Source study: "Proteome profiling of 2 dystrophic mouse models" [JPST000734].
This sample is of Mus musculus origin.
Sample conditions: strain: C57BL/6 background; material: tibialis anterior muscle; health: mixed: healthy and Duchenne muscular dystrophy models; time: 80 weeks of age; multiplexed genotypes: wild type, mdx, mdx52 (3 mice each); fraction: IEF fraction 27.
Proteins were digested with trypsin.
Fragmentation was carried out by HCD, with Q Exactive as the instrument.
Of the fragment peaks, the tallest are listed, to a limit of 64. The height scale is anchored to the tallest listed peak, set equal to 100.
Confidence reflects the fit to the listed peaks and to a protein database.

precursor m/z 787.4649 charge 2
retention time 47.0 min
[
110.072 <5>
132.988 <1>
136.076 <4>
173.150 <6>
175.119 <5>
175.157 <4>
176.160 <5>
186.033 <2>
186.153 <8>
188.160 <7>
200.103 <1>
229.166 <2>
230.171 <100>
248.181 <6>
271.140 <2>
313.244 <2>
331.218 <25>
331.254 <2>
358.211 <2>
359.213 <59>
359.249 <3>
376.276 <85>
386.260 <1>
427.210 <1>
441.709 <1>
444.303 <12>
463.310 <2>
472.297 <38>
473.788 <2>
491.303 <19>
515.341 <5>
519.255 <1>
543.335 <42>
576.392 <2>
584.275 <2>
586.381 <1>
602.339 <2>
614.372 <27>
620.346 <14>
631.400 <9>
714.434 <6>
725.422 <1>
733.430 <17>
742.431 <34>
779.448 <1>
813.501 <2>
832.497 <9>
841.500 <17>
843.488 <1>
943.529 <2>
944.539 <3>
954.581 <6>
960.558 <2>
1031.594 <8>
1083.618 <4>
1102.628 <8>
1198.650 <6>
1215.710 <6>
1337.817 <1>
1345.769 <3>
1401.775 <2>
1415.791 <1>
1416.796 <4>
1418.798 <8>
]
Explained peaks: 376.276 y1 +K[TMT6plex]; 491.303 y2 +D; 620.346 y3 +E; 733.430 y4 +L; 832.497 y5 +V; 960.558 y6 +Q; 1031.594 y7 +A; 1102.628 y8 +A; 1215.710 y9 +L; 359.213 b1 +[TMT6plex]-E; 472.297 b2 +L; 543.335 b3 +A; 614.372 b4 +A; 742.431 b5 +Q; 841.500 b6 +V; 954.581 b7 +L; 1083.618 b8 +E; 1198.650 b9 +D; 359.249 y1-NH3; 602.339 y3-H2O; 943.529 y6-NH3; 331.218 a1; 444.303 a2; 515.341 a3; 586.381 a4; 714.434 a5; 813.501 a6; 200.103 internal AQ; 271.140 internal AAQ; 230.171 cleaved tag
Best match: [TMT6plex]-ELAAQVLEDK[TMT6plex]
Estimated confidence: 0.99
Modifications: a TMT 6/10/11-plex tag on the N-terminus and a TMT 6/10/11-plex tag on K10 | Molecular formula: C64[13C]8H122N14[15N]2O22 | Theoretical neutral mass: 1572.9129 Da | Explained intensity: 84% | Bond coverage: 9 of 9 | Protein match: Calsequestrin-1 (Casq1, O09165) | Position in protein: 93-102 | Termini: one end was not made by the enzyme